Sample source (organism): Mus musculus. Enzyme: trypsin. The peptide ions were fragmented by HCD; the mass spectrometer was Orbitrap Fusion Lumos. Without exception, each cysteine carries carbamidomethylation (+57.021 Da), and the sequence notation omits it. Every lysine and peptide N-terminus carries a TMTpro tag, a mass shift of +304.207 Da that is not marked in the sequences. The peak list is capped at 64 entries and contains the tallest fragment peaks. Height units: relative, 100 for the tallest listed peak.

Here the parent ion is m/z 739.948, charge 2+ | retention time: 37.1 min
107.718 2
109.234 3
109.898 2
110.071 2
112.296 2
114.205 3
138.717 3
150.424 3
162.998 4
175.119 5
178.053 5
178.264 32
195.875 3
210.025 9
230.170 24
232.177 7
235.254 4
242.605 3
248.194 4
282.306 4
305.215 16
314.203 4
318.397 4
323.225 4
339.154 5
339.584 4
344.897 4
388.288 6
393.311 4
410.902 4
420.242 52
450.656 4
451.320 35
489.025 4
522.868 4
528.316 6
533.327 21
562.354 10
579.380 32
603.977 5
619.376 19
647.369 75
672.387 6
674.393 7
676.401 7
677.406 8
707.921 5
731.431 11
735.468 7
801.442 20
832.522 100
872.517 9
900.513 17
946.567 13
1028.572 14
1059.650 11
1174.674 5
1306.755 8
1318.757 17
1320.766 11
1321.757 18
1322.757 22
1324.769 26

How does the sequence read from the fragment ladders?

The precursor at m/z 739.948, charge 2+, has a neutral mass of 1477.881 Da.

y series, reading in from the C-terminus, initial value water plus a proton (19.018):
y1 451.320: +432.302 = K(+304.21)
y2 579.380: +128.060 = Q
y(n) 735.468: +156.088 = a gap (could be R, or G + V, in either order)
y(n) 832.522: +97.054 = P
y(n) 946.567: +114.045 = N
y(n) 1059.650: +113.083 = L/I
From the final y ion to the full peptide (MH+): 419.24 = D with the terminal +304.21

For the b series, read from the N-terminus and start from a proton (1.007):
b1 420.242: +419.235 = D with the terminal +304.21
b2 533.327: +113.085 = L/I
b3 647.369: +114.042 = N
b5 801.442: +154.073 = a gap (could be G + P, in either order)
b6 900.513: +99.071 = V
b7 1028.572: +128.059 = Q
Last b -> MH+ - H2O (whole peptide): 432.31 = K(+304.21)

The complement of y 735.468 lies 57.01 from b 801.442: G

So the match is DLNPGVQK, and its mass works out to 1477.875 Da. The mass differences alone cannot distinguish L from I.

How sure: high
Peak labels:
305.22	whole tag
420.24	b1+
451.32	y1+
533.33	b2+
562.35	y2-NH3+
579.38	y2+
619.38	a3+
647.37	b3+
731.43	precursor-NH3++
735.47	y4+
801.44	b5+
832.52	y5+
872.52	a6+
900.51	b6+
946.57	y6+
1028.57	b7+
1059.65	y7+